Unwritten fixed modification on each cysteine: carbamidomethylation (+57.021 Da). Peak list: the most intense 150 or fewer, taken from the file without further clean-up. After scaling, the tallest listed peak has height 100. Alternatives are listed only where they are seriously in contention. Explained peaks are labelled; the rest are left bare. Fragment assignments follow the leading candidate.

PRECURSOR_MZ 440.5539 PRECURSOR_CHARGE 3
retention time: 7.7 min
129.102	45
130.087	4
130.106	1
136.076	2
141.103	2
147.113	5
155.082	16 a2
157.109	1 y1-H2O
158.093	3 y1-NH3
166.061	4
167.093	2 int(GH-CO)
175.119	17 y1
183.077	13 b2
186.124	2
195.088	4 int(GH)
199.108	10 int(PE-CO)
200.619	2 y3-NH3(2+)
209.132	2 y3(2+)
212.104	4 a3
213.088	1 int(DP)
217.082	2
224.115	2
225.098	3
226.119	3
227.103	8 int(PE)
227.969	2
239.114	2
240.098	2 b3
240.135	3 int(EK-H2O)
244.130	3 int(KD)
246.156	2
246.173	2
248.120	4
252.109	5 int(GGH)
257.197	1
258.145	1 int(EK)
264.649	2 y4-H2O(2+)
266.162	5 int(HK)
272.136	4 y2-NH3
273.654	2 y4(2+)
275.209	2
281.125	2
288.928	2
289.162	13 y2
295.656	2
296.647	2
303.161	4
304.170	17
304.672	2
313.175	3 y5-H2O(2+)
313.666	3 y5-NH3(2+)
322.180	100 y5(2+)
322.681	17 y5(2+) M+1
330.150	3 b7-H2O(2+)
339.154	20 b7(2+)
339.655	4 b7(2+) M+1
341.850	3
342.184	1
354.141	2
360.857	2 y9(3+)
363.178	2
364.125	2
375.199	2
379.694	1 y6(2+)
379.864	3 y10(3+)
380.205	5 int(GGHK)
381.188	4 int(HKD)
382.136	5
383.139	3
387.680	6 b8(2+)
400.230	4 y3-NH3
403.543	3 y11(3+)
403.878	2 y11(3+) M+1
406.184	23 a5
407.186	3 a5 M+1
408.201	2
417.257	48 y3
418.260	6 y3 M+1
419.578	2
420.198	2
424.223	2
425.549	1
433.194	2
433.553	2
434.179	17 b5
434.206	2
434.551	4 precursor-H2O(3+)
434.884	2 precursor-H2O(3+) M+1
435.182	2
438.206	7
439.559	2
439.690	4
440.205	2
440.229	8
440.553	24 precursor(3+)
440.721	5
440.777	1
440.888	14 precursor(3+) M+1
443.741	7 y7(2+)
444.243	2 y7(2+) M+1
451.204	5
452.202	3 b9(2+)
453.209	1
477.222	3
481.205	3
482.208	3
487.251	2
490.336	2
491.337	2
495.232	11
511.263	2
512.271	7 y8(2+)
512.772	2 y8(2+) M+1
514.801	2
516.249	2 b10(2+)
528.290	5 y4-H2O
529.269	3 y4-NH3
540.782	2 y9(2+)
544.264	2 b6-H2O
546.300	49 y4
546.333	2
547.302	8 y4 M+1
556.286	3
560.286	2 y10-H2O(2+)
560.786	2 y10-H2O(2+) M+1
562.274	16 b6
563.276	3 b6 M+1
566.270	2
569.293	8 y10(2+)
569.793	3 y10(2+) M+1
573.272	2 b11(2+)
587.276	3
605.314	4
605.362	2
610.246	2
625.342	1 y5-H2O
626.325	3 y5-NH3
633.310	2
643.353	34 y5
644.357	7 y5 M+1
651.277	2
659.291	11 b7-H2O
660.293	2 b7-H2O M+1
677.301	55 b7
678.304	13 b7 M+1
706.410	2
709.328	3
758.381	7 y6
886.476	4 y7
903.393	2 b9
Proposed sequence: [-17.0265]-QAGGHKDPEKNR (0.99)
Elemental formula: C54H86N20O19 | Theoretical neutral mass: 1318.6378 Da | Precursor mass error: +1.6 ppm | Share of listed intensity explained: 75% | Backbone bonds with an ion: 11 of 11 | Protein match: Tubulin-specific chaperone E (TBCE, Q15813) | Species: Homo sapiens | Precursor neutral mass: 1318.640 Da | Order taken from the database: none

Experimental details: Organism: Homo sapiens. Proteins were cut into peptides with trypsin. The peptide ions were fragmented by HCD.